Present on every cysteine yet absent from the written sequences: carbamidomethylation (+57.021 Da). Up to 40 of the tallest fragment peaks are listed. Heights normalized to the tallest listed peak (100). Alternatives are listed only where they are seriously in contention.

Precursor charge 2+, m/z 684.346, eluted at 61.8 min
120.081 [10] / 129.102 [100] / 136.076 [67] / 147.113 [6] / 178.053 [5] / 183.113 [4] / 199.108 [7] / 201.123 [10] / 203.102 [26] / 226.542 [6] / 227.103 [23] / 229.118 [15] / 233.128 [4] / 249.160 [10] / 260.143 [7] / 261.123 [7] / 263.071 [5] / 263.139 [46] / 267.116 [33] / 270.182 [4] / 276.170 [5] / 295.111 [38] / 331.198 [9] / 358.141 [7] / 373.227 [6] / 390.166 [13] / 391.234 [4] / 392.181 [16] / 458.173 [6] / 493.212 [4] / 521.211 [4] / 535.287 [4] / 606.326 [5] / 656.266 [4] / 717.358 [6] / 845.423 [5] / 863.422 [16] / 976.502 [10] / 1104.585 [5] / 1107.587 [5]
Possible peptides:
  IDYIEQAGFKPS - 0.99
Molecular formula: C63H94N14O20
Share of listed intensity explained: 35%
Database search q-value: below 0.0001
Protein: ABC-type sugar transport system, periplasmic component (Ferpe_1216, H9UCR1)
Position in protein: 147-158
Precursor neutral mass: 1366.677 Da
Order not fixed by the main ion series: I1-D2, E5-Q6, G8-F9, P11-S12
Identified fragments:
120.08 → immonium F
136.08 → immonium Y
201.12 → a2+
203.10 → y2+
229.12 → b2+
331.20 → y3+
392.18 → b3+
535.29 → y5+
606.33 → y6+
717.36 → y7-NH3+
845.42 → y8-H2O+
863.42 → y8+
976.50 → y9+

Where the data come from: The sample comes from Fervidobacterium pennivorans DSM 9078. Sample conditions: strain: DSM 9078; genome: CP003260. Cleaved with trypsin. The data come from Orbitrap Exploris 480.